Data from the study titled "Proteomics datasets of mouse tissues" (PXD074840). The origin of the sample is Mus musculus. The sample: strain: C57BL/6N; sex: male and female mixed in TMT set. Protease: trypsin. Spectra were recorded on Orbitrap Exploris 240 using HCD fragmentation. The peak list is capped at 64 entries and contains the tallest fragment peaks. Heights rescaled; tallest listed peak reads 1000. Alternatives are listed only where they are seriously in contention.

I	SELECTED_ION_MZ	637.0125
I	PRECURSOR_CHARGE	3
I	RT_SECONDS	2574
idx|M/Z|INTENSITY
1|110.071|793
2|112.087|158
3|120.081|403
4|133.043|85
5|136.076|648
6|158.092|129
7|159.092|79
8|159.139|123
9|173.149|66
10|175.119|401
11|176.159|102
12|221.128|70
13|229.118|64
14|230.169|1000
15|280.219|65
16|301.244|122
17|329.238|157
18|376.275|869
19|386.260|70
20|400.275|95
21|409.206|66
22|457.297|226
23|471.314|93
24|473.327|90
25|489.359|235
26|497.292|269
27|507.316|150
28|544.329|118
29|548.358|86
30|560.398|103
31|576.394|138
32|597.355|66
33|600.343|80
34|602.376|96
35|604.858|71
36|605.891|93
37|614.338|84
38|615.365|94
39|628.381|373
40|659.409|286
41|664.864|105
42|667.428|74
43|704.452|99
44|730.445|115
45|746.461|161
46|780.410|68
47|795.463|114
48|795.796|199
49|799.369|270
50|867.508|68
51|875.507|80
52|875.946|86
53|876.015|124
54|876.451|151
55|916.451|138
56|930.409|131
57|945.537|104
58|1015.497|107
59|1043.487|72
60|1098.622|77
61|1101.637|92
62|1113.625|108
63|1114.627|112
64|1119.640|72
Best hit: [TMT6plex]-K[TMT6plex]QYDSFTFTASR
Reliability: 90%
Competing matches: none found
Formula: C81[13C]8H135N19[15N]2O25; Calculated monoisotopic mass: 1908.0147 Da; Precursor error: +0.5 ppm; Intensity explained: 31%; Bond coverage: 4 of 11; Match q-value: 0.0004; Source protein: Transmembrane emp24 domain-containing protein 7 (Tmed7, D3YZZ5); Protein positions: 91-102; Order not fixed by the main ion series: K1-D4, S5-F6, F8-S11
Fragment assignments: 175.12 y1; 916.45 y8; 497.29 b4++; 614.34 b6++; 664.86 b7++; 158.09 y1-NH3; 780.41 b9-NH3++; 112.09 imm R-NH3; 120.08 imm F; 136.08 imm Y; 230.17 cleaved tag